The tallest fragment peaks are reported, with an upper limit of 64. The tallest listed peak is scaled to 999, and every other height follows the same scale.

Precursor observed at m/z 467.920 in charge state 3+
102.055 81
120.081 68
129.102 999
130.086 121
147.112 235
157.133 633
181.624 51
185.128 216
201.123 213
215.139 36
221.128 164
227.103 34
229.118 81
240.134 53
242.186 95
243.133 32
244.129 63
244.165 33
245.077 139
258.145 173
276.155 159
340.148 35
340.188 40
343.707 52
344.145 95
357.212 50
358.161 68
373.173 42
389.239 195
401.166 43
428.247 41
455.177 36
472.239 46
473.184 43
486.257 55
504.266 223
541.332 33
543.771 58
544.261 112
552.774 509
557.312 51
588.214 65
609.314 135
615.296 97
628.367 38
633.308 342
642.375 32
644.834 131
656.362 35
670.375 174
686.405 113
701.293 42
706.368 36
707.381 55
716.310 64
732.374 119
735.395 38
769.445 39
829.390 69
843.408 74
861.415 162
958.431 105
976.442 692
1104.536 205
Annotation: 147.112 (y1 +K); 276.155 (y2 +E); 389.239 (y3 +L); 504.266 (y4 +D); 633.308 (y5 +E); 732.374 (y6 +V); 861.415 (y7 +E); 976.442 (y8 +D); 1104.536 (y9 +K); 552.774 (y9^2+); 609.314 (y10^2+ +I); 644.834 (y11^2+ +A); 185.128 (b2 +LA); 541.332 (b5 +IKD); 670.375 (b6 +E); 769.445 (b7 +V); 129.102 (y1-H2O); 130.086 (y1-NH3); 258.145 (y2-H2O); 486.257 (y4-H2O); 615.296 (y5-H2O); 843.408 (y7-H2O); 958.431 (y8-H2O); 543.771 (y9-H2O^2+); 544.261 (y9-NH3^2+); 157.133 (a2); 201.123 (internal-EV-CO); 215.139 (internal-LE-CO); 229.118 (internal-EV); 242.186 (internal-IK); 243.133 (internal-LE); 244.129 (internal-KD); 245.077 (internal-DE); 340.148 (internal-EVE-H2O); 344.145 (internal-DEV); 357.212 (internal-IKD); 358.161 (internal-EVE); 373.173 (internal-KDE); 428.247 (internal-AIKD); 472.239 (internal-KDEV); 473.184 (internal-DEVE); 102.055 (imm(E))
Proposed peptides:
#1 LAIKDEVEDLEK, probability 0.99
Elemental formula: C61H104N14O23 | Calculated monoisotopic mass: 1400.7399 Da | Bond coverage: 11 of 11 | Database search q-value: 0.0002 | Peptide ends: one end was not made by the enzyme

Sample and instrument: Sample origin: Arabidopsis thaliana. Immunoprecipitation of tagged DCS proteins, on-bead Lys-C/trypsin digestion, StageTip cleanup; Easy-nLC 1200 with a 35 cm C18 column, 75 min gradient; Orbitrap Eclipse DDA with HCD fragmentation and ion-trap MS2. Conditions of this sample: genotype: DCS2 overexpression (YFP tag); treatment: immunoprecipitation bait DCS2 (YFP tag). Enzymatic digestion was performed using trypsin. Fragmentation mode: HCD.